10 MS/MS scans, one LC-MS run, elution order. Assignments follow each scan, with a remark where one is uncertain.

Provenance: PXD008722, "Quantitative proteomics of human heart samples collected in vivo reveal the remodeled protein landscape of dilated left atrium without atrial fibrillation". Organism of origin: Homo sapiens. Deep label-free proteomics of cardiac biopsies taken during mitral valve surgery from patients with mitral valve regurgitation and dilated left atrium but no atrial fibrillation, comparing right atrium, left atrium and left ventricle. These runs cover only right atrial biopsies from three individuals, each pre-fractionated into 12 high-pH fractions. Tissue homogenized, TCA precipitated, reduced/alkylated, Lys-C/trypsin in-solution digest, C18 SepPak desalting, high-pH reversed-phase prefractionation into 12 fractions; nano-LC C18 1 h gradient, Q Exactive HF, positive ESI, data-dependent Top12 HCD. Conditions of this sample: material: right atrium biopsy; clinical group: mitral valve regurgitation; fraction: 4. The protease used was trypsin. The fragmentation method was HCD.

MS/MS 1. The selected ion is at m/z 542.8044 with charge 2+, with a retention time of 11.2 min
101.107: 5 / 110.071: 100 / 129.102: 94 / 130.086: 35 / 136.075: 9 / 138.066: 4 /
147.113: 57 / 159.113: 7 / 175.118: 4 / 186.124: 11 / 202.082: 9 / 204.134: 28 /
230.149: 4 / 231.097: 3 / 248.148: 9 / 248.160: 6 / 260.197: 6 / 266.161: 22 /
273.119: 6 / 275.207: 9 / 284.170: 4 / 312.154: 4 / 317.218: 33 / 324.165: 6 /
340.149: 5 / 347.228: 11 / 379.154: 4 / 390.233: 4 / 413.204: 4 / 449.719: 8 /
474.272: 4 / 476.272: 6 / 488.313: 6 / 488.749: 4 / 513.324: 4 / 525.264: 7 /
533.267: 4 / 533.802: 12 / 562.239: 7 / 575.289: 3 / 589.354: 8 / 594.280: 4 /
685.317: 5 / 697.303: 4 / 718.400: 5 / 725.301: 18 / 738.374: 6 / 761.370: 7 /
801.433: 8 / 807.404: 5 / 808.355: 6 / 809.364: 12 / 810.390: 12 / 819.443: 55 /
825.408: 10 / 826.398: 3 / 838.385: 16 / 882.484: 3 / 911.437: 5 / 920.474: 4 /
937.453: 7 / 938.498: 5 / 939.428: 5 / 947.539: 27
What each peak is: [(147.11, "y1"), (260.20, "y2"), (347.23, "y3"), (476.27, "y4"), (589.35, "y5"), (718.40, "y6"), (819.44, "y7"), (947.54, "y8"), (474.27, "y8(2+)"), (266.16, "b2"), (738.37, "b6"), (825.41, "b7"), (413.20, "b7(2+)"), (938.50, "b8"), (129.10, "y1-18"), (130.09, "y1-17"), (801.43, "y7-18"), (248.15, "b2-18"), (807.40, "b7-18"), (920.47, "b8-18"), (533.80, "precursor-18(2+)"), (230.15, "KT internal"), (231.10, "TE internal"), (101.11, "imm(K)"), (110.07, "imm(H)")]
Best hit: HKTELESLK (0.99)

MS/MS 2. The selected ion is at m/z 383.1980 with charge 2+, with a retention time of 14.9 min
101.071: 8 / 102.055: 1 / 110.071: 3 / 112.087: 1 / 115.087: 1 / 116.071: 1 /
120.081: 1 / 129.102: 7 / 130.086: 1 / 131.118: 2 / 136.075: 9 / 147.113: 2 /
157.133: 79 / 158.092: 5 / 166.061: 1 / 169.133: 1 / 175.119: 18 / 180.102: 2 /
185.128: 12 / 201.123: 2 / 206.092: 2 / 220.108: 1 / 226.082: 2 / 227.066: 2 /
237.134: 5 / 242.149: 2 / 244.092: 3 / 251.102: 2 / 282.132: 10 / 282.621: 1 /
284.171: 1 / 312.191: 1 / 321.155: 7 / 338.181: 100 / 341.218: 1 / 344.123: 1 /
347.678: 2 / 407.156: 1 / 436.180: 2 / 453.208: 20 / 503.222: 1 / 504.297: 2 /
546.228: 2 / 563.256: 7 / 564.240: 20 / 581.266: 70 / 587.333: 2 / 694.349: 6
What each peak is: [(175.12, "y1"), (581.27, "y5"), (694.35, "y6"), (347.68, "y6(2+)"), (185.13, "b2"), (242.15, "b3"), (158.09, "y1-17"), (563.26, "y5-18"), (564.24, "y5-17"), (282.13, "y5-18(2+)"), (282.62, "y5-17(2+)"), (157.13, "a2"), (407.16, "GDYA internal"), (112.09, "imm(R-17)"), (136.08, "imm(Y)")]
Best hit: ALGDYAR (0.80) or ALGDAYR (0.05)
These differ by one swap of neighbours.

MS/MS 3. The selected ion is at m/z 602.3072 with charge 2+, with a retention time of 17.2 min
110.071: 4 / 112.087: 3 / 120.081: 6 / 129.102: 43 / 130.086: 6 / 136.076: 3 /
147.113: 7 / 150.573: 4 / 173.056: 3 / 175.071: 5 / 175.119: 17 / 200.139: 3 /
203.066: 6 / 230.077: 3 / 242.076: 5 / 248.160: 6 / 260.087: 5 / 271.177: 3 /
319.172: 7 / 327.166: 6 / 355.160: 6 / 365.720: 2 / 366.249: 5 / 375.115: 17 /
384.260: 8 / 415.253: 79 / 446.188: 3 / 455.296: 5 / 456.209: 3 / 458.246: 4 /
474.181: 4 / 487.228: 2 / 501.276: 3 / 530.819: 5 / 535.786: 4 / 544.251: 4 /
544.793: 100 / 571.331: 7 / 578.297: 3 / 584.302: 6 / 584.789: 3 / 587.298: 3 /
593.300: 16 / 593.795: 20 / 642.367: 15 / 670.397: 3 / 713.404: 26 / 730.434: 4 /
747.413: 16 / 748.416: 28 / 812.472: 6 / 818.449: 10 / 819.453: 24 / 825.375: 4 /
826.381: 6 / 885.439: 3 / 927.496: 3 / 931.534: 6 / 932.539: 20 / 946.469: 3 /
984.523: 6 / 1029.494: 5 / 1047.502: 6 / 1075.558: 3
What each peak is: [(175.12, "y1"), (319.17, "y3"), (730.43, "y7"), (365.72, "y7(2+)"), (415.25, "y8(2+)"), (501.28, "y10(2+)"), (544.79, "y11(2+)"), (203.07, "b2"), (260.09, "b3"), (375.12, "b4"), (474.18, "b5"), (885.44, "b9"), (1029.49, "b11"), (458.25, "y4-17"), (571.33, "y5-17"), (642.37, "y6-17"), (713.40, "y7-17"), (812.47, "y8-17"), (927.50, "y9-17"), (984.52, "y10-17"), (535.79, "y11-18(2+)"), (242.08, "b3-18"), (175.07, "a2"), (446.19, "a5"), (593.30, "precursor-18(2+)"), (593.80, "precursor-17(2+)"), (173.06, "GD internal"), (112.09, "imm(R-17)")]
Best hit: DSGDVAALRGSR (0.99)

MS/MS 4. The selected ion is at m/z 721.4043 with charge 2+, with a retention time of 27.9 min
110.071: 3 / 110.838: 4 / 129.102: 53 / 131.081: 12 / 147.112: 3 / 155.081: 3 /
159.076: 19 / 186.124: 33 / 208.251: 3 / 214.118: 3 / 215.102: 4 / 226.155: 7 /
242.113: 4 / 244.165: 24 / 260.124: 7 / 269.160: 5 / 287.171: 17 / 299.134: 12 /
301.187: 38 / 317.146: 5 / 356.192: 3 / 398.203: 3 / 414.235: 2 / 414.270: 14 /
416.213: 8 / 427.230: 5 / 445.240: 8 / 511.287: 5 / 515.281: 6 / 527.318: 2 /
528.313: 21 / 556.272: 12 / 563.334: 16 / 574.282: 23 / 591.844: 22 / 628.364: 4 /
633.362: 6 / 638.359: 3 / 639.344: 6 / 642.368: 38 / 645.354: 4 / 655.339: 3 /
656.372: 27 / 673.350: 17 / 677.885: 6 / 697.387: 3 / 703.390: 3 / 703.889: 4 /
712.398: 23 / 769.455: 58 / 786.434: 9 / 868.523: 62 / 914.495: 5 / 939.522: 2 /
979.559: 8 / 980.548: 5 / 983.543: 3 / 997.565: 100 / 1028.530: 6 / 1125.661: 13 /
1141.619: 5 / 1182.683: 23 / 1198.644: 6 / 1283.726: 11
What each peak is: [(147.11, "y1"), (244.17, "y2"), (301.19, "y3"), (414.27, "y4"), (528.31, "y5"), (656.37, "y6"), (769.46, "y7"), (868.52, "y8"), (997.57, "y9"), (1125.66, "y10"), (563.33, "y10(2+)"), (1182.68, "y11"), (591.84, "y11(2+)"), (1283.73, "y12"), (642.37, "y12(2+)"), (677.89, "y13(2+)"), (159.08, "b2"), (260.12, "b3"), (317.15, "b4"), (445.24, "b5"), (574.28, "b6"), (673.35, "b7"), (786.43, "b8"), (914.50, "b9"), (1028.53, "b10"), (1141.62, "b11"), (1198.64, "b12"), (129.10, "y1-18"), (226.16, "y2-18"), (511.29, "y5-17"), (639.34, "y6-17"), (979.56, "y9-18"), (980.55, "y9-17"), (633.36, "y12-18(2+)"), (242.11, "b3-18"), (299.13, "b4-18"), (427.23, "b5-18"), (556.27, "b6-18"), (655.34, "b7-18"), (131.08, "a2"), (645.35, "a7"), (712.40, "precursor-18(2+)"), (155.08, "GP internal"), (186.12, "GK internal"), (269.16, "TGK-18 internal"), (287.17, "TGK internal"), (356.19, "LQN internal"), (414.24, "GKEV internal"), (416.21, "TGKE internal")]
Best hit: SATGKEVLQNLGPK (0.99)

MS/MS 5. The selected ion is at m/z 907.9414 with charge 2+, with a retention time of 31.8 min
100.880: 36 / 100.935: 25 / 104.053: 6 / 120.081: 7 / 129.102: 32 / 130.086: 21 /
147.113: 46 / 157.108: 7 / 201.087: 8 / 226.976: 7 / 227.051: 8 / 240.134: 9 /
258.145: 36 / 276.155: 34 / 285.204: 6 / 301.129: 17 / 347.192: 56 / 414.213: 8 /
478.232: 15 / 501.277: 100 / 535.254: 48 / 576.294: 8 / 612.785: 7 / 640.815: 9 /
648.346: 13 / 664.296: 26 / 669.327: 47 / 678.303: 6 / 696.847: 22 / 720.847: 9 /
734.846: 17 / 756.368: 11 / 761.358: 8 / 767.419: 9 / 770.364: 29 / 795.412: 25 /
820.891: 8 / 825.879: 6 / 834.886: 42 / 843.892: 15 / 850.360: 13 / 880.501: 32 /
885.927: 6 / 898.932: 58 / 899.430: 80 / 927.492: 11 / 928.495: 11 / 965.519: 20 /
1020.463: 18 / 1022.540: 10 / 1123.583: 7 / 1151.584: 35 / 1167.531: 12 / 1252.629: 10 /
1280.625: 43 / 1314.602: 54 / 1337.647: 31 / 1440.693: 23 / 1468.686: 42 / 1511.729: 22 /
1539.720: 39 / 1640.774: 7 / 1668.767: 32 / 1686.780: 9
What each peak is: [(147.11, "y1"), (276.16, "y2"), (347.19, "y3"), (478.23, "y4"), (535.25, "y5"), (664.30, "y6"), (850.36, "y8"), (1020.46, "y10"), (1167.53, "y11"), (1314.60, "y12"), (285.20, "b2"), (501.28, "b4"), (648.35, "b5"), (795.41, "b6"), (965.52, "b8"), (1022.54, "b9"), (1151.58, "b10"), (576.29, "b10(2+)"), (1280.63, "b11"), (640.82, "b11(2+)"), (1337.65, "b12"), (669.33, "b12(2+)"), (1468.69, "b13"), (734.85, "b13(2+)"), (1539.72, "b14"), (770.36, "b14(2+)"), (1668.77, "b15"), (834.89, "b15(2+)"), (129.10, "y1-18"), (130.09, "y1-17"), (258.15, "y2-18"), (1640.77, "y15-18"), (820.89, "y15-18(2+)"), (761.36, "b14-18(2+)"), (825.88, "b15-18(2+)"), (767.42, "a6"), (1123.58, "a10"), (1252.63, "a11"), (1440.69, "a13"), (1511.73, "a14"), (898.93, "precursor-18(2+)"), (899.43, "precursor-17(2+)"), (201.09, "AE internal"), (104.05, "imm(M)"), (120.08, "imm(F)")]
Best hit: RKTDFFIGGEEGMAEK (0.98)

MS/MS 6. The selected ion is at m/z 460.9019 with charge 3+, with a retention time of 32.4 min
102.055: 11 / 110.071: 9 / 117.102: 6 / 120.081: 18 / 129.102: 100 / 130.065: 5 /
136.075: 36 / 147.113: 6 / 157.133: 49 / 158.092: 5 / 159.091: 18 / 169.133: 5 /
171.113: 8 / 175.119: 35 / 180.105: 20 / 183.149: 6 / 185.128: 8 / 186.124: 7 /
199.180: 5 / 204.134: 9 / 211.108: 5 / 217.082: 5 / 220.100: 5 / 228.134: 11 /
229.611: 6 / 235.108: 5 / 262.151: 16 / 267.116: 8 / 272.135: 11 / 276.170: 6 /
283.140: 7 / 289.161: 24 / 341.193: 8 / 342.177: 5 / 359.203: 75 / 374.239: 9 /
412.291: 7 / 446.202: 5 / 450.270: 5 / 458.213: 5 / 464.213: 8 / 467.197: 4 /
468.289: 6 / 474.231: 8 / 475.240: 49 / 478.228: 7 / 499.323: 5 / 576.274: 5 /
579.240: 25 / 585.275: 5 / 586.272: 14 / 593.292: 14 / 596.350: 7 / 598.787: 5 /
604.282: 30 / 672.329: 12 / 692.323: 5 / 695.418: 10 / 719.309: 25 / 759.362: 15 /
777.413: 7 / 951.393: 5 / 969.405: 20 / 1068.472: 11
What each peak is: [(175.12, "y1"), (289.16, "y2"), (475.24, "y3"), (604.28, "y4"), (719.31, "y5"), (969.41, "y7"), (1068.47, "y8"), (598.79, "y9(2+)"), (185.13, "b2"), (412.29, "b4"), (499.32, "b5"), (777.41, "b7"), (158.09, "y1-17"), (272.14, "y2-17"), (458.21, "y3-17"), (229.61, "y3-17(2+)"), (586.27, "y4-18"), (951.39, "y7-18"), (157.13, "a2"), (102.06, "imm(E)"), (136.08, "imm(Y)"), (159.09, "imm(W)")]
Best hit: AIKVSYDEWNR (0.99)

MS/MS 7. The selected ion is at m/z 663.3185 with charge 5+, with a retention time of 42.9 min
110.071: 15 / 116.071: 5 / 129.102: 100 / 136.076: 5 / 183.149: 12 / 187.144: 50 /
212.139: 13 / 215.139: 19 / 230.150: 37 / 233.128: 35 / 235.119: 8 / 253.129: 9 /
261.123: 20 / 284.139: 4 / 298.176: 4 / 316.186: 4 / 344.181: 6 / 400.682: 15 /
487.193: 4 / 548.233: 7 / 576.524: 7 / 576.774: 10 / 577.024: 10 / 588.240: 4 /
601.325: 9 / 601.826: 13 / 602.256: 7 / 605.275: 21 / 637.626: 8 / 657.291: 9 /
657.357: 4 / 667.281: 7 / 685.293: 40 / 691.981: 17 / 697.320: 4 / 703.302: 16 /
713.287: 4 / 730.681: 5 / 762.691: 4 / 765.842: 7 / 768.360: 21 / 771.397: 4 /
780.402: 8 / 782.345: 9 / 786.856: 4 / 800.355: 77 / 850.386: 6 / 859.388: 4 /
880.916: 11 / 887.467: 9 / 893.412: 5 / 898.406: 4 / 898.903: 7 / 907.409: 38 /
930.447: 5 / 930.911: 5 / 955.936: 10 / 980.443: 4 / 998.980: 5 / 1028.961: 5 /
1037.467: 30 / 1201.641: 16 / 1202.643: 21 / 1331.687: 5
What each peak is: [(116.07, "y1"), (253.13, "y2"), (602.26, "y5"), (703.30, "y6"), (800.36, "y7"), (400.68, "y7(2+)"), (230.15, "b2"), (697.32, "b18(3+)"), (768.36, "b20(3+)"), (235.12, "y2-18"), (685.29, "y6-18"), (782.35, "y7-18"), (212.14, "b2-18"), (487.19, "GYEH internal"), (548.23, "PTGYE internal"), (110.07, "imm(H)"), (136.08, "imm(Y)")]
Best hit: TKPYPWGDGNHTLFHNSHVNPLPTGYEHP (0.90)

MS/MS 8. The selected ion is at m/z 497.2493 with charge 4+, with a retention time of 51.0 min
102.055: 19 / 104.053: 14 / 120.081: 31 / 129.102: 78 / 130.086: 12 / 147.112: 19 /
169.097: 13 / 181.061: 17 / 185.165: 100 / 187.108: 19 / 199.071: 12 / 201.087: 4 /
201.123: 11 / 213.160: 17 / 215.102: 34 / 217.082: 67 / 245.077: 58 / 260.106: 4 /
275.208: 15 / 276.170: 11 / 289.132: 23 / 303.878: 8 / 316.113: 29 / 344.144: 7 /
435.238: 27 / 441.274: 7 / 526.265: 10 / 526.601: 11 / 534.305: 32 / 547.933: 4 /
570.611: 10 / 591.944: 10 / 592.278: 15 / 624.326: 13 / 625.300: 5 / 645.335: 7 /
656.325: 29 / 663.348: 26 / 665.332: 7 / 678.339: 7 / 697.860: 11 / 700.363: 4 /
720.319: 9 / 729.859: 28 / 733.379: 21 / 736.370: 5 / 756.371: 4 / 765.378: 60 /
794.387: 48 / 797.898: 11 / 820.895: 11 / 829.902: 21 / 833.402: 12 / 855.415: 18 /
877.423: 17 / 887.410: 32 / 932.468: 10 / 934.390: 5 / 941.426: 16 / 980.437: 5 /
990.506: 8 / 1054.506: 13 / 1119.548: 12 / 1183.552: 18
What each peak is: [(147.11, "y1"), (275.21, "y2"), (435.24, "y3"), (534.31, "y4"), (663.35, "y5"), (794.39, "y6"), (941.43, "y7"), (1054.51, "y8"), (1183.55, "y9"), (592.28, "y9(2+)"), (656.33, "y10(2+)"), (729.86, "y11(2+)"), (765.38, "y12(2+)"), (829.90, "y13(2+)"), (887.41, "y14(2+)"), (591.94, "y14(3+)"), (213.16, "b2"), (932.47, "b8"), (129.10, "y1-18"), (130.09, "y1-17"), (645.34, "y5-18"), (877.42, "y7-64"), (990.51, "y8-64"), (1119.55, "y9-64"), (624.33, "y10-64(2+)"), (697.86, "y11-64(2+)"), (733.38, "y12-64(2+)"), (756.37, "y12-18(2+)"), (797.90, "y13-64(2+)"), (820.90, "y13-18(2+)"), (855.42, "y14-64(2+)"), (185.17, "a2"), (187.11, "VD-28 internal"), (201.09, "EA internal"), (215.10, "VD internal"), (217.08, "DE-28 internal"), (245.08, "DE internal"), (260.11, "VC[Carbamidomethyl] internal"), (276.17, "FK internal"), (289.13, "C[Carbamidomethyl]K internal"), (316.11, "DEA internal"), (344.14, "VDE internal"), (102.06, "imm(E)"), (104.05, "imm(M)"), (120.08, "imm(F)")]
Best hit: LVDEAFKELM[Oxidation]MEVC[Carbamidomethyl]KK (0.95)

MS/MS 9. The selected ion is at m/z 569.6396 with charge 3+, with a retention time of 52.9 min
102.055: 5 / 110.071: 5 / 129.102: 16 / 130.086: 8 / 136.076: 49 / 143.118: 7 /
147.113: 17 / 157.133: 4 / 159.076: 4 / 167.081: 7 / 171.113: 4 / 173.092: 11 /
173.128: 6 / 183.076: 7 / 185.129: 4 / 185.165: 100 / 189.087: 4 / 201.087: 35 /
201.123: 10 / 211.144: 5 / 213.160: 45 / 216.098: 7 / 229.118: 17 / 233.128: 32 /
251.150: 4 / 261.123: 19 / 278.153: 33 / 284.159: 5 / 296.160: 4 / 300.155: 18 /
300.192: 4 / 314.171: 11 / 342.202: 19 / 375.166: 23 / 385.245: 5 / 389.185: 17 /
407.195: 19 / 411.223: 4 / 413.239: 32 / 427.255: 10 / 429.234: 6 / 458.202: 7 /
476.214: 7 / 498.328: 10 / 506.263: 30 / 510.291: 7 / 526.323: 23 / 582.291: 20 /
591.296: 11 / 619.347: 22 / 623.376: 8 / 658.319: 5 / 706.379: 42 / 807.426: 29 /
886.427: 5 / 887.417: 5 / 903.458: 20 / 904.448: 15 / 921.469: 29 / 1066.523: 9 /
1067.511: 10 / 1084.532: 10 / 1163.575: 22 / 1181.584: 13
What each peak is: [(147.11, "y1"), (278.15, "y2"), (407.20, "y3"), (506.26, "y4"), (619.35, "y5"), (706.38, "y6"), (807.43, "y7"), (921.47, "y8"), (1084.53, "y9"), (1181.58, "y10"), (591.30, "y10(2+)"), (213.16, "b2"), (342.20, "b3"), (413.24, "b4"), (526.32, "b5"), (623.38, "b6"), (129.10, "y1-18"), (130.09, "y1-17"), (261.12, "y2-17"), (389.19, "y3-18"), (903.46, "y8-18"), (904.45, "y8-17"), (1066.52, "y9-18"), (1067.51, "y9-17"), (1163.58, "y10-18"), (582.29, "y10-18(2+)"), (185.17, "a2"), (385.25, "a4"), (498.33, "a5"), (157.13, "AL-28 internal"), (173.09, "EA-28 internal"), (173.13, "SL-28 internal"), (183.08, "EA-18 internal"), (185.13, "AL internal"), (189.09, "TS internal"), (201.09, "EA internal"), (201.12, "SL internal"), (211.14, "LP internal"), (216.10, "NT internal"), (229.12, "VE internal"), (296.16, "EAL-18 internal"), (300.16, "VEA internal"), (300.19, "SLV internal"), (314.17, "EAL internal"), (375.17, "PYN internal"), (411.22, "EALP internal"), (429.23, "SLVE internal"), (476.21, "PYNT internal"), (102.06, "imm(E)"), (136.08, "imm(Y)")]
Best hit: LVEALPYNTSLVEMK (0.99)

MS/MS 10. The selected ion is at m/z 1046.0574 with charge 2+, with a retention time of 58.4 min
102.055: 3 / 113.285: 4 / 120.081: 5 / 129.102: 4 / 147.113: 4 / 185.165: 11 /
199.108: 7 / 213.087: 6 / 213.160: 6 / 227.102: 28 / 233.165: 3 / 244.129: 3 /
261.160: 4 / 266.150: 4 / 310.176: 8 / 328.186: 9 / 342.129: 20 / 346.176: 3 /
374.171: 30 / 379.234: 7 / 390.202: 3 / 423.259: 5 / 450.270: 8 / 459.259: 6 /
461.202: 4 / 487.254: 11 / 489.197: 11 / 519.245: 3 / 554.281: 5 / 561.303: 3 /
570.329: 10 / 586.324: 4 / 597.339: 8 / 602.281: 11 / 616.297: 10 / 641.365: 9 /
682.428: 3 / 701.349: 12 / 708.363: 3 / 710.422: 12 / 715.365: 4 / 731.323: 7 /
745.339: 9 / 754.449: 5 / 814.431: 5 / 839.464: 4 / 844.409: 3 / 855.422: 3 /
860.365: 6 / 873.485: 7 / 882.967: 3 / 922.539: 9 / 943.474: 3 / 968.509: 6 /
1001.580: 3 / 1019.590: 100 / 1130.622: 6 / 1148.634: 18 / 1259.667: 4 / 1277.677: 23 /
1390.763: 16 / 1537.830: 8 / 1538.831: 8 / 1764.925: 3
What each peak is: [(147.11, "y1"), (310.18, "y2"), (423.26, "y3"), (570.33, "y4"), (641.37, "y5"), (754.45, "y6"), (922.54, "y8"), (1019.59, "y9"), (1148.63, "y10"), (1277.68, "y11"), (1390.76, "y12"), (1537.83, "y13"), (213.16, "b2"), (328.19, "b3"), (554.28, "b5"), (701.35, "b6"), (814.43, "b7"), (943.47, "b8"), (129.10, "y1-18"), (1130.62, "y10-18"), (1259.67, "y11-18"), (185.17, "a2"), (199.11, "PE-28 internal"), (213.09, "DP internal"), (227.10, "PE internal"), (233.17, "FL-28 internal"), (261.16, "FL internal"), (266.15, "PPA internal"), (342.13, "DPE internal"), (374.17, "PEF internal"), (379.23, "PPAL internal"), (390.20, "EFL internal"), (450.27, "PPALA internal"), (487.25, "PEFL internal"), (489.20, "DPEF internal"), (519.25, "EFLE internal"), (597.34, "PPALAF internal"), (616.30, "PEFLE internal"), (745.34, "PEFLEE internal"), (102.06, "imm(E)"), (120.08, "imm(F)"), (1538.83, "y13 13C")]
Best hit: VIDPEFLEEPPALAFLYK (0.99)